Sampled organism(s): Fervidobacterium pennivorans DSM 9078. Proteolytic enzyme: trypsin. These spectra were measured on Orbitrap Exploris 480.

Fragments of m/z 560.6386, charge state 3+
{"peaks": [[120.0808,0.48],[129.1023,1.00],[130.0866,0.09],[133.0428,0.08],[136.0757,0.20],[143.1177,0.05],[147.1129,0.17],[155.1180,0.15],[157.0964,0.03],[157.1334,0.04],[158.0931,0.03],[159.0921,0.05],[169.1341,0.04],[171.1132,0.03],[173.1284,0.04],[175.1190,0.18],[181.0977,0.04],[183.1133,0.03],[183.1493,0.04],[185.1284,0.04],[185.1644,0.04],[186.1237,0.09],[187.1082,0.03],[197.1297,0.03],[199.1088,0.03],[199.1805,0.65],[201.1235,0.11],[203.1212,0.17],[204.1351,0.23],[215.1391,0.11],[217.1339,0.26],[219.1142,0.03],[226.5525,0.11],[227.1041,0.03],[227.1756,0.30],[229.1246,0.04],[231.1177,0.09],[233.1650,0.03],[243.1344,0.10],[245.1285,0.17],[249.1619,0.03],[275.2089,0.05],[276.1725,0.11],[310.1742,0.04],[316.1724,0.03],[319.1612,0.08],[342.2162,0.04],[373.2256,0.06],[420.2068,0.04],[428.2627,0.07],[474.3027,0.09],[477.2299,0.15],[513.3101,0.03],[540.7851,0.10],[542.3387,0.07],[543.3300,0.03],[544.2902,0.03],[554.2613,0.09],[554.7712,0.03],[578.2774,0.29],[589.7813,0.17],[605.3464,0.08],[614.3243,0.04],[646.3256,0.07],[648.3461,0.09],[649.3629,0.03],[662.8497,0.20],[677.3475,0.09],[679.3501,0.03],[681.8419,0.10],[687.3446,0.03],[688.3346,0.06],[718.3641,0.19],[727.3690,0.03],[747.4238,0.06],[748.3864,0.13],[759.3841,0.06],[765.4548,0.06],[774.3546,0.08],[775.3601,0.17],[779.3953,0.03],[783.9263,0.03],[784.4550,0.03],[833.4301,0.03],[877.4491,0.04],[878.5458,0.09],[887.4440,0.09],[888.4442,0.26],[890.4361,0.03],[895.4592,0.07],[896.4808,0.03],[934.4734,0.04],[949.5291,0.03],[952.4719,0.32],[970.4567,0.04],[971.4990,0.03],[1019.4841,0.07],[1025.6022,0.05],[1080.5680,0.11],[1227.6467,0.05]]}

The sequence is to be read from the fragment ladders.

The neutral mass calculated from the precursor m/z 560.6386 and charge 3+ is 1678.894 Da.

y series, C-terminal residue first, counted from water plus a proton (19.018):
y1 147.1129: +128.0951 = K
y2 204.1351: +57.0222 = G
y3 319.1612: +115.0261 = D
y4 420.2068: +101.0456 = T
y5 477.2299: +57.0231 = G
y6 578.2774: +101.0475 = T
y7 677.3475: +99.0701 = V
y8 748.3864: +71.0389 = A
y9 895.4592: +147.0728 = F
y10 952.4719: +57.0127 = G
y11 1080.5680: +128.0961 = K
y12 1227.6467: +147.0787 = F
Delta mass, final y ion to intact peptide (MH+): 452.25 = a stretch of undetermined residues

Together the steps give (452.25 Da)FKGFAVTGTDGK, with each open stretch written as its mass.

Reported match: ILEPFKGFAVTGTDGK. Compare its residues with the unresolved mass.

ILEP weighs 452.263, for the gap of 452.25.
Whole peptide: calculated 1678.893 Da, measured 1678.894.

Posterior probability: 99%
Assigned peaks:
120.0808 → F immonium
129.1023 → y1-H2O
130.0866 → y1-NH3
147.1129 → y1
186.1237 → y2-H2O
187.1082 → y2-NH3
199.1805 → a2
204.1351 → y2
227.1756 → b2
319.1612 → y3
373.2256 → PFK internal
420.2068 → y4
477.2299 → y5
540.7851 → y11^2+
578.2774 → y6
614.3243 → y12^2+
648.3461 → PFKGFA internal
662.8497 → y13^2+
677.3475 → y7
718.3641 → y14-H2O^2+
727.3690 → y14^2+
748.3864 → y8
877.4491 → y9-H2O
895.4592 → y9
934.4734 → y10-H2O
952.4719 → y10
1080.5680 → y11
1227.6467 → y12